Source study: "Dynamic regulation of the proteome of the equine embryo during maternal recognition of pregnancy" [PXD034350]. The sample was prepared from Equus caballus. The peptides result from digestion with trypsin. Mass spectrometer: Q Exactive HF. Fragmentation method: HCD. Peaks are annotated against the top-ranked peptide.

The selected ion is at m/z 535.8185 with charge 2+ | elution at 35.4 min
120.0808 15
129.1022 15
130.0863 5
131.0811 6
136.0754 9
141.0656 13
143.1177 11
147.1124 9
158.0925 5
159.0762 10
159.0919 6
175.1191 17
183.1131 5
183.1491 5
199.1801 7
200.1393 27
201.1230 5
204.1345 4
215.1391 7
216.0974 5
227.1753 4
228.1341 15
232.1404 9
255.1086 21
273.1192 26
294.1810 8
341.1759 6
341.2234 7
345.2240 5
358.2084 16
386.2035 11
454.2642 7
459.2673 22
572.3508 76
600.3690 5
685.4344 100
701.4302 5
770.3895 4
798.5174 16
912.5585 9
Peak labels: y1 175.1191, y2 232.1404, y3 345.2240, y4 459.2673, y5 572.3508, y6 685.4344, y7 798.5174, y8 912.5585, b2 159.0762, b3 273.1192, b4 386.2035, y1-NH3 158.0925, b2-H2O 141.0656, b3-H2O 255.1086, a2 131.0811, a4 358.2084, int(II-CO) 199.1801, int(NI-CO) 200.1393, int(TN) 216.0974, int(II) 227.1753, int(NI) 228.1341
Putative peptide: GTNIILNIGR (99%)
Mods: none
Calculated monoisotopic mass: 1069.6244 Da
Error: -1.8 ppm
Explained intensity: 75%
Taxon: Equus caballus
Order not shown by the fragments: G1-T2